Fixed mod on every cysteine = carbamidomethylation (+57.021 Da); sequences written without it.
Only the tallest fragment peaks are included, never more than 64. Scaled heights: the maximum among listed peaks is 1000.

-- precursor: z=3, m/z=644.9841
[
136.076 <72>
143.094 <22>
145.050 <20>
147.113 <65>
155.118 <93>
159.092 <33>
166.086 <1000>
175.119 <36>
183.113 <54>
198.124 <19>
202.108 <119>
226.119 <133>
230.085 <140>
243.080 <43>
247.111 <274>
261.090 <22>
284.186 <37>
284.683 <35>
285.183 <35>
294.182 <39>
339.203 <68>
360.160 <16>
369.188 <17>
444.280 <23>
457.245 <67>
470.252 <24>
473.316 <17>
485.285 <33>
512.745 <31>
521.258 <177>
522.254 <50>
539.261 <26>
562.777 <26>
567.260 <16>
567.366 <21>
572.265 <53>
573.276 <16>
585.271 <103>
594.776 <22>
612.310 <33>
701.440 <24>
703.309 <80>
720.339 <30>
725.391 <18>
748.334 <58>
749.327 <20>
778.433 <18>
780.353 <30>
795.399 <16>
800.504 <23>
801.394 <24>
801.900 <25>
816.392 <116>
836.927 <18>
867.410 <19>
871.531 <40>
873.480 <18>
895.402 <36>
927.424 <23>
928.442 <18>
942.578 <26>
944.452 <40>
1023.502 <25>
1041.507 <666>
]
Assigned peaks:
175.119	y1
473.316	y4
701.440	y6
800.504	y7
871.531	y8
942.578	y9
801.394	y15 2+
836.927	y16 2+
261.090	b2
243.080	b2-H2O
801.900	y15 2+ 13C
Plausible peptides: {"[Acetyl]-SMADQDEATAAVVEGLKR": "fairly high, 90%"}
Precursor mass error: +2.4 ppm
Bond coverage: 8 of 17
Observed mass: 1931.930 Da
Residues the ladder does not order: S1-M2, D4-T9, V13-E14, G15-K17
Probably co-isolated: VM[Oxidation]PQLMDYFK (2+), giving y1 147.113, b2 247.111, y2 294.182, y3 457.245, y5 703.309, y6 816.392, y7 944.452, y8 1041.507

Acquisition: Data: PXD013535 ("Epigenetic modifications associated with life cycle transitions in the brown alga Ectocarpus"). The sample originates from Ectocarpus siliculosus. Sample conditions: strain: Ec32; material: histones from isolated nuclei; extract: acid-extracted histones, SDS-PAGE gel band, protease digest. enzyme=trypsin. Spectra were recorded on Q Exactive HF-X using HCD fragmentation.